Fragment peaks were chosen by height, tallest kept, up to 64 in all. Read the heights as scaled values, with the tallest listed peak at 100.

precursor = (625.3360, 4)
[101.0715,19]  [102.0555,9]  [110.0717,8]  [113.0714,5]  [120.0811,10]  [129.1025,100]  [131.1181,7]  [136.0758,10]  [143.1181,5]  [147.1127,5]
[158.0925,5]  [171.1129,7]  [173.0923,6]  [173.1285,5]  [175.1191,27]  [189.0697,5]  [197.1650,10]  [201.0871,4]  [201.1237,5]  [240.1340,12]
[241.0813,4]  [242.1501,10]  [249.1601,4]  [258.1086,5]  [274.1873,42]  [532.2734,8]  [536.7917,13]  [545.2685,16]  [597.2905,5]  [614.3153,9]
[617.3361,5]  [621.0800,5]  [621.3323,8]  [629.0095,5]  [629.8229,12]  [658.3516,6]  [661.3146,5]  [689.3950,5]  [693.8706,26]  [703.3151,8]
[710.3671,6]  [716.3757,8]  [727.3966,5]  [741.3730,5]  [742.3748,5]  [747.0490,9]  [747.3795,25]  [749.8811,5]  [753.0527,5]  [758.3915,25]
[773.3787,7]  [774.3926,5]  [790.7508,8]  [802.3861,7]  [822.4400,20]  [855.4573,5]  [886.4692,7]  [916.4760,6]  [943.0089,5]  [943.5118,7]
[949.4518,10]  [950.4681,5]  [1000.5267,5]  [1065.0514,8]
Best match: KLQEDLQKEKADRAALEEEVR
Reliability: 99%
Mods: none | Chemical formula: C105H180N32O38
Peak assignments:
* 101.0715 = Q immonium
* 102.0555 = E immonium
* 158.0925 = y1-NH3
* 175.1191 = y1
* 242.1501 = int. LQ
* 258.1086 = int. QE
* 274.1873 = y2
* 532.2734 = y4
* 536.7917 = y9 2+
* 597.2905 = b5-NH3
* 614.3153 = b5
* 621.0800 = p-NH3 4+
* 621.3323 = p-NH3 4+ isotope
* 629.0095 = y16 3+
* 629.8229 = y11 2+
* 661.3146 = y5
* 693.8706 = y12 2+
* 710.3671 = y18 3+
* 727.3966 = b6
* 749.8811 = y13-NH3 2+
* 753.0527 = y19 3+
* 758.3915 = y13 2+
* 774.3926 = y6
* 790.7508 = y20 3+
* 822.4400 = y14 2+
* 855.4573 = b7
* 886.4692 = y15 2+
* 916.4760 = y8
* 943.0089 = y16 2+
* 943.5118 = y16 2+ isotope
* 1000.5267 = y17 2+
* 1065.0514 = y18 2+

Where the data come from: Taxon: Homo sapiens. Experimental condition: material: peripheral blood mononuclear cells; treatment: inflammatory stimulation; extract: nuclear proteins; method: Q Exactive LC-MS/MS. Digestion: trypsin. Ion dissociation was performed by HCD.